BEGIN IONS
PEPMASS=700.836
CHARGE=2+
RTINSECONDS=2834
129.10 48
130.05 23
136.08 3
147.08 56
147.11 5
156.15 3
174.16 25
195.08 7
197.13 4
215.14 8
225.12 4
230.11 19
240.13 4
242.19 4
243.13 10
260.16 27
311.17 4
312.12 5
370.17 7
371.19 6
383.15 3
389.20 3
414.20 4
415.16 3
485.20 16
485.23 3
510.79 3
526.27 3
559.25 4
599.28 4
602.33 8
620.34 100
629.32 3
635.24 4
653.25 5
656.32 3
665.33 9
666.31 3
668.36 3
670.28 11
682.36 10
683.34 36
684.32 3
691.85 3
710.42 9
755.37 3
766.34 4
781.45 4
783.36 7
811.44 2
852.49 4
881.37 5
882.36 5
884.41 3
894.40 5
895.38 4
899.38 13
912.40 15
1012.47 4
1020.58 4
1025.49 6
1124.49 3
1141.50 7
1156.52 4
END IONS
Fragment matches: 130.05 is y1-NH3, 147.08 is y1, 230.11 is b2, 243.13 is y2-NH3, 260.16 is y2, 370.17 is int PSAN, 371.19 is y3-H2O, 389.20 is y3, 414.20 is b4, 415.16 is int NDGQ, 485.20 is int PSAND, 485.23 is b5, 599.28 is b6, 881.37 is b9-H2O, 882.36 is b9-NH3, 899.38 is b9, 1012.47 is b10, 1141.50 is b11
Interpretation: TQPSANDGQIEIQ (very strong, 99%)
Molecular formula: C57H93N17O24 | Theoretical neutral mass: 1399.6579 Da | Explained intensity: 34% | Bonds covered: 8 of 12 | Precursor neutral mass: 1399.657 Da | Order not shown by the fragments: T1-Q2, P3-S4, D7-Q9

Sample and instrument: Proteolytic enzyme: trypsin. Spectra from Q Exactive HF.